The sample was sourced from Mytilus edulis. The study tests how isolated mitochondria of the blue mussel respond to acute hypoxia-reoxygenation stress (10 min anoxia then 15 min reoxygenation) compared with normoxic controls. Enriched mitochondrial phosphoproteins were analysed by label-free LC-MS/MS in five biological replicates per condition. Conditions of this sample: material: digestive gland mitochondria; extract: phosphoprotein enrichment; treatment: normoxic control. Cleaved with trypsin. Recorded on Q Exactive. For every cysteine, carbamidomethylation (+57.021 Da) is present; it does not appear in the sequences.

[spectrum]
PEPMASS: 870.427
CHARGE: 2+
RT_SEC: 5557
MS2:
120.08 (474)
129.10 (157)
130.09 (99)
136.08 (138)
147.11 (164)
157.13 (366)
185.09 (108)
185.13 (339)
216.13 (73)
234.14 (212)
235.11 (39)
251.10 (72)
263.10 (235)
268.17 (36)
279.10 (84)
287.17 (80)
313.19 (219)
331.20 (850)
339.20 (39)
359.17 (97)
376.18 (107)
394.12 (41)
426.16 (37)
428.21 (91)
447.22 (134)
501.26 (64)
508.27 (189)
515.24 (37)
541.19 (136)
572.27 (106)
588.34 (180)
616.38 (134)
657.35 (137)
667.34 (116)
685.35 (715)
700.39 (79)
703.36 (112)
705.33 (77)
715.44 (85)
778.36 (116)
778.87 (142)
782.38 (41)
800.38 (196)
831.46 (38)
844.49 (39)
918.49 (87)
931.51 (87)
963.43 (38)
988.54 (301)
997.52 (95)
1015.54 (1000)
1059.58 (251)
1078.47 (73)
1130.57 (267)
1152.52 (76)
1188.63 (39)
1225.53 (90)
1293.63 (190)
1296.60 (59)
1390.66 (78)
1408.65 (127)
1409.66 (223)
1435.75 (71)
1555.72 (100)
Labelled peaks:
147.11,y1 +K
234.14,y2 +S
331.20,y3 +P
588.34,y6 +SGL
703.36,y7 +D
831.46,y8 +K
918.49,y9 +S
1015.54,y10 +P
508.27,y10^2+
1130.57,y11 +D
1293.63,y12 +Y
1408.65,y13 +D
1555.72,y14 +F
778.36,y14^2+
185.13,b2 +AL
447.22,b4 +FD
1152.52,b10
1409.66,b13 +SGL
705.33,b13^2+
129.10,y1-18
130.09,y1-17
216.13,y2-18
313.19,y3-18
685.35,y7-18
997.52,y10-18
157.13,a2
185.09,int. PS
235.11,int. FD-28
251.10,int. DY-28
263.10,int. FD
268.17,int. GLP
279.10,int. DY
376.18,int. LFD
394.12,int. DYD
426.16,int. FDY
428.21,int. DPSK
515.24,int. PSKDS
541.19,int. FDYD
572.27,int. PSKDSG
120.08,Imm-F
136.08,Imm-Y
778.87,y14^2+ isotope
Putative peptide: ALFDYDPSKDSGLPSK
Probability correct: 99%
Formula: C78H118N18O27
Bonds covered: 12 of 15
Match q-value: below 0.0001
Species: Mytilus edulis
Order taken from the database: A1-L2, S11-L13